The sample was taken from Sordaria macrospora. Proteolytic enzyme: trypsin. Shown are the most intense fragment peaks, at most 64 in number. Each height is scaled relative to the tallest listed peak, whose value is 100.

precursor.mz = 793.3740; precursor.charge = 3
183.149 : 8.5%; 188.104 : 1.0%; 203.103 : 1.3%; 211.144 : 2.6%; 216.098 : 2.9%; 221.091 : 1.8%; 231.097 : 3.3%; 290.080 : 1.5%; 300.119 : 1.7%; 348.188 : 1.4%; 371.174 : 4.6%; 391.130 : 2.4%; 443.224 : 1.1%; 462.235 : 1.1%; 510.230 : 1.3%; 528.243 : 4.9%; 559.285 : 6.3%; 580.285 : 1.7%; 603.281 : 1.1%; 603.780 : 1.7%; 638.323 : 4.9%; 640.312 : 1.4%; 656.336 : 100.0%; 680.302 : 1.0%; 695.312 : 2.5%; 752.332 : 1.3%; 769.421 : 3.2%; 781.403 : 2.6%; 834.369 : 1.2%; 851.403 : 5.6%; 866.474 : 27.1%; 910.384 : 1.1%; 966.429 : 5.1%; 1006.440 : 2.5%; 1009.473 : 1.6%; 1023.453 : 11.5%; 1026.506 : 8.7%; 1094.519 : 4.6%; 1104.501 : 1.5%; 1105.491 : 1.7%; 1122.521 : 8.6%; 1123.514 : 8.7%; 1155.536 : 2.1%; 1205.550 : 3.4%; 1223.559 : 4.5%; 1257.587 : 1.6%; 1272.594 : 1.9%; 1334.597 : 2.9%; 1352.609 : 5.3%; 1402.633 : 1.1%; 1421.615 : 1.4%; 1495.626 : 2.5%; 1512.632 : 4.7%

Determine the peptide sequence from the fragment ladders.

Precursor at m/z 793.3740 and 3+, hence neutral mass 2377.100 Da.

y-ion series, C-terminus onward, starting at 19.018 (water plus a proton):
y(n) 348.188: +329.170 = a gap, not read here
y(n) 462.235: +114.047 = N
y(n) 559.285: +97.050 = P
y(n) 656.336: +97.051 = P
y(n) 769.421: +113.085 = L/I
y(n) 866.474: +97.053 = P
y(n) 1026.506: +160.032 = C(+57.02)
y(n) 1155.536: +129.030 = E
Beyond the last y ion, up to the whole peptide (MH+): 1222.57 = a gap, not read here

b series read N-terminus first; origin at a proton (1.007):
b2 216.098: +215.091 = a mass that would fit N + T, or Q + S
b4 443.224: +227.126 = a mass that would fit A + R, or L/I + N, or Q + V
b5 580.285: +137.061 = H
b6 695.312: +115.027 = D
b7 752.332: +57.020 = G
b8 851.403: +99.071 = V
b9 966.429: +115.026 = maybe D
b10 1023.453: +57.024 = G
b11 1122.521: +99.068 = V
b12 1223.559: +101.038 = T
b13 1352.609: +129.050 = E
b14 1512.632: +160.023 = C(+57.02)

From these steps alone: <215.091><227.126>HDGV<115.026>GVTEC[+57.0215]PLPPN<329.170>. Leu and Ile weigh the same, so both are written L.

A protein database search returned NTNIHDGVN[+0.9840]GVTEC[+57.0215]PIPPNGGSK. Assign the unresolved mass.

- NT: calculated 215.091, observed 215.091
- NI: calculated 227.127, observed 227.126
- N[+0.9840]: calculated 115.027, observed 115.026
- GGSK: calculated 329.170, observed 329.170
Calculated mass 2377.097 Da; observed 2377.100 Da.

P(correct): 99%
Fragment matches: 183.15: PI-CO internal | 188.10: a2 | 203.10: TE-CO internal | 211.14: PI internal | 216.10: b2 | 231.10: TE internal | 290.08: EC[+57.0215] internal | 348.19: y4 | 371.17: C[+57.0215]PI internal | 391.13: TEC[+57.0215] internal | 443.22: b4 | 462.24: y5 | 510.23: PPNGGS internal | 559.29: y6 | 580.29: b5 | 603.28: b12-H2O 2+ | 603.78: b12-NH3 2+ | 638.32: y7-H2O | 656.34: y7 | 695.31: b6 | 752.33: b7 | 769.42: y8 | 834.37: b8-NH3 | 851.40: b8 | 866.47: y9 | 966.43: b9 | 1009.47: y10-NH3 | 1023.45: b10 | 1026.51: y10 | 1094.52: a11 | 1104.50: b11-H2O | 1105.49: b11-NH3 | 1122.52: b11 | 1155.54: y11 | 1205.55: b12-H2O | 1223.56: b12 | 1334.60: b13-H2O | 1352.61: b13 | 1495.63: b14-NH3 | 1512.63: b14